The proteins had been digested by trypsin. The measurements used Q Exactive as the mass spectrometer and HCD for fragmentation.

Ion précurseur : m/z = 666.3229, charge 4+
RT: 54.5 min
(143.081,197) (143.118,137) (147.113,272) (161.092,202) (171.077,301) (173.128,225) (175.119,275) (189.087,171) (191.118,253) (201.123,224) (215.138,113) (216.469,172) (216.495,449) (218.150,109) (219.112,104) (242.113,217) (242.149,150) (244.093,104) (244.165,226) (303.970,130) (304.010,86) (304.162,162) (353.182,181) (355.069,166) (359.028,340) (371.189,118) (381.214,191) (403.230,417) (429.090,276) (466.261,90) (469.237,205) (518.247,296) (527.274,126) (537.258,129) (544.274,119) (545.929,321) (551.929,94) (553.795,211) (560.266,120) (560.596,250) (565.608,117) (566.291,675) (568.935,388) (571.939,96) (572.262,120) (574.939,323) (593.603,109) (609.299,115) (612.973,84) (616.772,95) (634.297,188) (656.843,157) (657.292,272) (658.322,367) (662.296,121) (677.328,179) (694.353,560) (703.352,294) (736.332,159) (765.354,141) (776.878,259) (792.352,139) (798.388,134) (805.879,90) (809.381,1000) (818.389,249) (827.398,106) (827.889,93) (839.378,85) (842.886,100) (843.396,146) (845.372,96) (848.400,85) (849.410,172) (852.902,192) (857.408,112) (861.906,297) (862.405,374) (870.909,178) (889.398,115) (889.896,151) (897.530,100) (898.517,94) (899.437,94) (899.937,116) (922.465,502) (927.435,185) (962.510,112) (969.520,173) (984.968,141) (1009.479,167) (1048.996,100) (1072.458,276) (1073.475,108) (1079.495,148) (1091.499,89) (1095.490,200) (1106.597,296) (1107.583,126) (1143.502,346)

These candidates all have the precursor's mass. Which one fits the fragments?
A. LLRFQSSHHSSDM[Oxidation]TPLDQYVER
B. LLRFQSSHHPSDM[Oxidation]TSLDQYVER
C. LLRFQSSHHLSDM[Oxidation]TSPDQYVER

Candidate B.

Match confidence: 0.99
Annotated peaks: 175.119 -> y1 | 304.162 -> y2 | 403.230 -> y3 | 566.291 -> y4 | 694.353 -> y5 | 809.381 -> y6 | 922.465 -> y7 | 1009.479 -> y8 | 969.520 -> b8 | 1106.597 -> b9 | 553.795 -> b9^2 | 703.352 -> b12^2 | 469.237 -> b12^3 | 776.878 -> b13^2 | 518.247 -> b13^3 | 827.398 -> b14^2 | 551.929 -> b14^3 | 870.909 -> b15^2 | 927.435 -> b16^2 | 984.968 -> b17^2 | 1048.996 -> b18^2 | 677.328 -> y5-NH3 | 792.352 -> y6-NH3 | 818.389 -> b14-H2O^2 | 861.906 -> b15-H2O^2 | 862.405 -> b15-NH3^2